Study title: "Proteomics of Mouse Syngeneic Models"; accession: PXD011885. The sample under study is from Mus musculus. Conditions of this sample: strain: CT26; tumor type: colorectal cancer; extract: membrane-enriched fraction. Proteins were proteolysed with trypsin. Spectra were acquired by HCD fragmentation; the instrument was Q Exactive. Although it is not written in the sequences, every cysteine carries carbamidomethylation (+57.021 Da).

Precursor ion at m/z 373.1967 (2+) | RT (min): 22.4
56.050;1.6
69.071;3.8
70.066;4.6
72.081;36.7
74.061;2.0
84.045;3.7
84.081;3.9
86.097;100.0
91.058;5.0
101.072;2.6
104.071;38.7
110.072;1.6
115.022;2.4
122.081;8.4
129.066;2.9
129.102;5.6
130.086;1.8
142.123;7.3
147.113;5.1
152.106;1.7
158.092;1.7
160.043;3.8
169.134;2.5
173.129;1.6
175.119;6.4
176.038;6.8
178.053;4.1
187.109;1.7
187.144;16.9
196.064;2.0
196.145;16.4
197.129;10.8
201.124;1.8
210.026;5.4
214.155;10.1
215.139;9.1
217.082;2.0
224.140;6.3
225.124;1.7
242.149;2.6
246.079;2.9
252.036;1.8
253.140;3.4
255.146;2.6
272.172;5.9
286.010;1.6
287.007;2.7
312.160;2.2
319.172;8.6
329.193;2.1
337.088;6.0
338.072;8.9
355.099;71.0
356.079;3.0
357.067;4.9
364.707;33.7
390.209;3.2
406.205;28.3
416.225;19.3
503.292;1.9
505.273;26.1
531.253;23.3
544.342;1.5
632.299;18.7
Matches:
1. ITDSGPR | 99%
Mods: none | Calculated monoisotopic mass: 744.3766 Da | Precursor error: +3.0 ppm | Matched intensity: 35% | Cleavages seen: 6 of 6 | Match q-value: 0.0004 | Neutral mass: 744.379 Da
What each peak is:
70.066,Imm-P
74.061,Imm-T
86.097,Imm-L/I
158.092,y1-NH3
175.119,y1
187.144,a2
197.129,b2-H2O
215.139,b2
255.146,y2-NH3
272.172,y2
329.193,y3
416.225,y4
531.253,y5
632.299,y6